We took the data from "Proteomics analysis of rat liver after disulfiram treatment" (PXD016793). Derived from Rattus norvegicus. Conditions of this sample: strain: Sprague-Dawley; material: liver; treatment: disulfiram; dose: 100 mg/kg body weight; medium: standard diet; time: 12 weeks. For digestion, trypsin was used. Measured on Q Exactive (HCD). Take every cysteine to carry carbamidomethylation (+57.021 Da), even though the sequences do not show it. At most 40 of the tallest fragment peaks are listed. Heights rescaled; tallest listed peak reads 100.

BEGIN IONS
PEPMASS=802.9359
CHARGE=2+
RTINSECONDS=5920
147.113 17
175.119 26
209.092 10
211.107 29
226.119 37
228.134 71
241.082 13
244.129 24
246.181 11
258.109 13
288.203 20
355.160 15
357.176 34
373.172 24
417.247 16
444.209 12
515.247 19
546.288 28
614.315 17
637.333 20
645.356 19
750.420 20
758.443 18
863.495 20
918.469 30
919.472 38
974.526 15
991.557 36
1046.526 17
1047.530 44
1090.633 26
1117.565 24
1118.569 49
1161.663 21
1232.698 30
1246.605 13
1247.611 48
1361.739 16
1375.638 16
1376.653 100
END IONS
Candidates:
1. DKEAAVQLINNYVK, probability 99%
Molecular formula: C71H117N19O23
Precursor error: +0.2 ppm
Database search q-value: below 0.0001
Taxon: Rattus norvegicus
Matched peaks: 147.113 -> y1 | 226.119 -> b2-H2O | 244.129 -> b2 | 246.181 -> y2 | 355.160 -> b3-H2O | 373.172 -> b3 | 444.209 -> b4 | 515.247 -> b5 | 614.315 -> b6 | 637.333 -> y5 | 750.420 -> y6 | 863.495 -> y7 | 974.526 -> y8-NH3 | 991.557 -> y8 | 1090.633 -> y9 | 1161.663 -> y10 | 1232.698 -> y11 | 1361.739 -> y12
Probable second peptide in the scan: VQEEAQCLVEELR (2+, m/z 801.89): 175.119 -> y1 | 228.134 -> b2 | 288.203 -> y2 | 357.176 -> b3 | 417.247 -> y3 | 546.288 -> y4 | 645.356 -> y5 | 758.443 -> y6 | 918.469 -> y7 | 1046.526 -> y8 | 1117.565 -> y9 | 1246.605 -> y10